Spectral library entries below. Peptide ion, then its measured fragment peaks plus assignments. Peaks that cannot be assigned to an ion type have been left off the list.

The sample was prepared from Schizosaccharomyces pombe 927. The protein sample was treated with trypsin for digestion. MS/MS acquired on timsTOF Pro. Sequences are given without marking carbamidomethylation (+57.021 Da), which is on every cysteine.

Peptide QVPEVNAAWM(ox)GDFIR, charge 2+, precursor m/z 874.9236
	308.160 <5> (b3-NH3)
	440.215 <17> (internal-PEVN)
	511.253 <7> (internal-PEVNA)
	550.303 <13> (y4)
	553.293 <9> (b5)
	582.286 <24> (internal-PEVNAA)
	607.321 <5> (y5)
	721.353 <13> (b7-NH3)
	738.366 <6> (b7)
	809.427 <6> (b8)
	922.422 <38> (y7-H2O)
	940.435 <7> (y7)
	1011.460 <6> (y8)
	1082.506 <16> (y9)
	1277.620 <6> (y11-H2O)
	1521.718 <100> (y13)
Confidence: 0.98